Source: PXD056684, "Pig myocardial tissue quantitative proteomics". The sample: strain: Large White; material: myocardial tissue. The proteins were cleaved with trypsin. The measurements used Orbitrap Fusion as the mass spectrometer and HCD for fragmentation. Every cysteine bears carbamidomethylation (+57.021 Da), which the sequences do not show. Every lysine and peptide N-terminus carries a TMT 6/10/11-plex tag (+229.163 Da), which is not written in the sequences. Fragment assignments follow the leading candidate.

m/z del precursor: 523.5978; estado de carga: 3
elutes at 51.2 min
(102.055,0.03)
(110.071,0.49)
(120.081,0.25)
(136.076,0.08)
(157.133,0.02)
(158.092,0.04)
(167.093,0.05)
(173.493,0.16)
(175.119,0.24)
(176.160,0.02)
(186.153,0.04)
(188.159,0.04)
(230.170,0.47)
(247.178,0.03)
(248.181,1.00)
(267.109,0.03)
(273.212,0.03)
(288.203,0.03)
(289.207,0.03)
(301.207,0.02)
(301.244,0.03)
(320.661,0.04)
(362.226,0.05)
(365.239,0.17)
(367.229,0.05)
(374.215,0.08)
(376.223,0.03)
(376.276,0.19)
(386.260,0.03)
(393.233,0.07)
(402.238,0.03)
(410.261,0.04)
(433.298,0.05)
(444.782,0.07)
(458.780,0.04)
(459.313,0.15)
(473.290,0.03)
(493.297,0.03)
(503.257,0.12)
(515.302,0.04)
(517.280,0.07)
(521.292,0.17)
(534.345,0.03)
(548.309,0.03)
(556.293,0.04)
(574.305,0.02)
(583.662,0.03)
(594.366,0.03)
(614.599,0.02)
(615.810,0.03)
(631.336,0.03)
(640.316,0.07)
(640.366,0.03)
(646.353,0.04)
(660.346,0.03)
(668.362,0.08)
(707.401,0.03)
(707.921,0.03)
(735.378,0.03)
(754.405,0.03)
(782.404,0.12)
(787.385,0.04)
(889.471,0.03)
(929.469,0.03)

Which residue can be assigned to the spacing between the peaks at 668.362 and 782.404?
Gap 114.042: asparagine (N), residue mass 114.043.

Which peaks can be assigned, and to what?
175.119  y1
374.215  y3
503.257  y4
640.316  y5
320.661  y5^2
787.385  y6
393.233  b1
521.292  b2
668.362  b3
782.404  b4
929.469  b5
158.092  y1-NH3
365.239  a1
493.297  a2
640.366  a3
754.405  a4
102.055  immonium E
110.071  immonium H
120.081  immonium F
136.076  immonium Y
230.170  intact tag

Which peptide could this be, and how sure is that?
  YQFNFHEAQR	99%

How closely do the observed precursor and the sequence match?
Against the calculated m/z of 523.5984, the error is -1.2 ppm.

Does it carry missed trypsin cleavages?
None present.

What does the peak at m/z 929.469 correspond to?
mz=929.469; ion=b5; description=the first 5 residues (YQFNF), charge 1+

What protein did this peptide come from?
Hyaluronan and proteoglycan link protein 3 (HAPLN3, A0A4X1U6R5), residues 287 to 296.